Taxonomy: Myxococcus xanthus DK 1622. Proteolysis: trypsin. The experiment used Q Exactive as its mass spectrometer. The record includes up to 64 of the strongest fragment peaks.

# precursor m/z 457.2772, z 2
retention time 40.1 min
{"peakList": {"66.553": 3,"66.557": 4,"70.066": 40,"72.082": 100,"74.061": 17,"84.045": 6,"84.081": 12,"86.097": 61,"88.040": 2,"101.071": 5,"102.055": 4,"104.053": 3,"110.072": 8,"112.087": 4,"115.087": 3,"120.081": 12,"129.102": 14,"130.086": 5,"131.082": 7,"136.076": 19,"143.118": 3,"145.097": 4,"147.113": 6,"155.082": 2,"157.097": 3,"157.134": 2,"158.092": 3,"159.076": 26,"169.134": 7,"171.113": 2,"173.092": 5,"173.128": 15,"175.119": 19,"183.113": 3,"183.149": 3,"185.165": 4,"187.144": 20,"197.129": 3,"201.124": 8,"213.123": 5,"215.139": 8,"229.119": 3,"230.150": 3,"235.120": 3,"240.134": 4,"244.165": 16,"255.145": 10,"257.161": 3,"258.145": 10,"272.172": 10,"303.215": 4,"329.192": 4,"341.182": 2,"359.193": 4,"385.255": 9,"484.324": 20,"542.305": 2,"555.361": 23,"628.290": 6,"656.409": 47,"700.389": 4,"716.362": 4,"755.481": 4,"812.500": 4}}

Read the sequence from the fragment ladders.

At charge 2+, a precursor m/z of 457.2772 gives a neutral mass of 912.540 Da.

The y ladder begins at 19.018 (water plus a proton) and is read from the C-terminus:
y1 175.119: +156.101 = R
y2 272.172: +97.053 = P
y3 385.255: +113.083 = L/I
y4 484.324: +99.069 = V
y5 555.361: +71.037 = A
y6 656.409: +101.048 = T
y7 755.481: +99.072 = V
y8 812.500: +57.019 = G
Subtracting the last y ion from MH+: 101.05 = T

b series read N-terminus first; origin at a proton (1.007):
b2 159.076: +158.069 = a gap (could be A + S, or G + T, in either order)
b3 258.145: +99.069 = V
b4 359.193: +101.048 = T

We match the spectrum to TGVTAVLPR, calculated mass 912.539 Da. Telling L from I takes more than these masses.

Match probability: 0.99
Interpreted peaks: immonium V = 72.082 | immonium L/I = 86.097 | y6 = 656.409 | immonium P = 70.066 | b2 = 159.076 | y5 = 555.361 | y4 = 484.324 | y1 = 175.119 | a1 = 74.061 | internal VT-CO = 173.128 | internal GV-CO = 129.102 | y2 = 272.172 | b3 = 258.145 | y2-NH3 = 255.145 | y3 = 385.255 | internal VT = 201.124 | a2 = 131.082 | internal TA = 173.092 | y8 = 812.500 | y7 = 755.481 | immonium R-NH3 = 112.087 | internal TA-CO = 145.097 | b3-H2O = 240.134 | b4 = 359.193 | internal AV-CO = 143.118 | internal GV = 157.097 | y1-NH3 = 158.092 | internal VT-H2O = 183.113 | a3 = 230.150 | b4-H2O = 341.182 | internal AV = 171.113 | internal TA-H2O = 155.082